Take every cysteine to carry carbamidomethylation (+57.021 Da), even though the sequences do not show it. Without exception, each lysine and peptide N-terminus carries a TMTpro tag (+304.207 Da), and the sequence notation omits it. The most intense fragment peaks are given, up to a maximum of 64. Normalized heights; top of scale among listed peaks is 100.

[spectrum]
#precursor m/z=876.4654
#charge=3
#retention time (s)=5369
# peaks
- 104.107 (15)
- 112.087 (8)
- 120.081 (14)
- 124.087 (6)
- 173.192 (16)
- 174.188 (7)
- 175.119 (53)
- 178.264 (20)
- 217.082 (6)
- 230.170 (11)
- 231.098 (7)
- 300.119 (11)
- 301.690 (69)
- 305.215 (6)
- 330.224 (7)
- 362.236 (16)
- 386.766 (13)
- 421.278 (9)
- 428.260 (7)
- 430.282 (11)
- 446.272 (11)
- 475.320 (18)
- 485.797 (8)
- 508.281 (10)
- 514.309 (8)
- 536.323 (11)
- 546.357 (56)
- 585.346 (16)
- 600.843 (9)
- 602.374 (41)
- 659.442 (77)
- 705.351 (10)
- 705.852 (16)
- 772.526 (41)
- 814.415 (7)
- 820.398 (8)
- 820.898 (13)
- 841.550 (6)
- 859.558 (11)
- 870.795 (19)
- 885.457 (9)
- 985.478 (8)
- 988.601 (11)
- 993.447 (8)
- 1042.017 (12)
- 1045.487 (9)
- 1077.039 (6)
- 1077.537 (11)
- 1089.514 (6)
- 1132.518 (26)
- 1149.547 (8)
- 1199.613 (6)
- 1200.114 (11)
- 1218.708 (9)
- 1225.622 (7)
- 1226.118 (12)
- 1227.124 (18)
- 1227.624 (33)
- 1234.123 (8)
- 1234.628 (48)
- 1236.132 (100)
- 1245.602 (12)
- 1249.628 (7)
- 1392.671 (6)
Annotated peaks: imm(R-NH3) = 112.087; imm(F) = 120.081; y(1) = 175.119; internal SE = 217.082; internal ET = 231.098; y(5)²⁺ = 301.690; cleaved tag = 305.215; b(1) = 362.236; internal ASIR = 428.260; b(2) = 475.320; y(4)-NH3 = 514.309; b(3) = 546.357; y(5)-NH3 = 585.346; y(5) = 602.374; b(4) = 659.442; y(12)²⁺ = 705.351; y(12)²⁺+i = 705.852; b(5) = 772.526; y(7)-NH3 = 814.415; y(14)²⁺ = 820.398; y(14)²⁺+i = 820.898; b(6)-H2O = 841.550; b(6) = 859.558; precursor-NH3³⁺ = 870.795; y(8)-NH3 = 885.457; b(7) = 988.601; y(9)-NH3 = 1045.487; y(19)²⁺ = 1077.039; y(19)²⁺+i = 1077.537; y(10)-NH3 = 1132.518; y(10) = 1149.547; y(11)-NH3 = 1245.602; y(12)-NH3 = 1392.671
ID: GLAILSETEFLSCANDASIRR
Probability correct: 0.99
Precursor error: +1.3 ppm | Share of listed intensity explained: 57% | Bond coverage: 11 of 20 | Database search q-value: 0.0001 | Taxon: Mus musculus | Measured neutral mass: 2626.374 Da | Order not shown by the fragments: T8-E9, F10-L11, S12-D16, A17-R20

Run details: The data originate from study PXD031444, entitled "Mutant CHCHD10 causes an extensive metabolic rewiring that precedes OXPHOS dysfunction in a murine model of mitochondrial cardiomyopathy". Source organism: Mus musculus. Experimental condition: material: heart. Digestion enzyme: trypsin. Instrument: Orbitrap Fusion Lumos; fragmentation: HCD.